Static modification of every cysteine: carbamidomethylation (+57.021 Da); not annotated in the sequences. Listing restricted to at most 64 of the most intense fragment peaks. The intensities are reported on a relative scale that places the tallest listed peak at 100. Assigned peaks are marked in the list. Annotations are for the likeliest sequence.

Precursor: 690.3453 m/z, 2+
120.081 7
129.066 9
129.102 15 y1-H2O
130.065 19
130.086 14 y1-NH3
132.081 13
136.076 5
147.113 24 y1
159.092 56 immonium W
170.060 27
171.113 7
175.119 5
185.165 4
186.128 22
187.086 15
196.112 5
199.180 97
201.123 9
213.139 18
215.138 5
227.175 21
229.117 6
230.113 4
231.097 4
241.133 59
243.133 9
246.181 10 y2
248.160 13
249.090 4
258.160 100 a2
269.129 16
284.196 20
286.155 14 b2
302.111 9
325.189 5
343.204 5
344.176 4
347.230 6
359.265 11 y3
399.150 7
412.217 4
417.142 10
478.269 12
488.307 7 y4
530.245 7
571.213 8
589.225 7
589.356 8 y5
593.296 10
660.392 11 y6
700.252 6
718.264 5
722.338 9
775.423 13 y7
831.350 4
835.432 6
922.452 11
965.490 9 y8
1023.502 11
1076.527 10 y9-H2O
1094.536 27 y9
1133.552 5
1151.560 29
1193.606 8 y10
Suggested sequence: WVEW(+3.99)DATELVK
Match probability: 0.90
Lower-ranked matches: none found
Modifications: oxidation to kynurenine on W4 | Calculated mass: 1378.6769 Da | Mass error: -0.6 ppm | Bonds covered: 10 of 10 | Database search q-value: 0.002 | Measured neutral mass: 1378.676 Da

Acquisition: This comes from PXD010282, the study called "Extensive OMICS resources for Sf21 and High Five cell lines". Species in the dataset: Spodoptera frugiperda and Trichoplusia ni. The sample: strain: Sf21; material: cells; extract: tryptic peptides, high pH reversed-phase prefractionated; method: MaxQuant Andromeda peak list, HCD FTMS. The sample was digested using trypsin. Peaks come from MaxQuant's processed lists, in which most multiply charged fragments are given as 1+.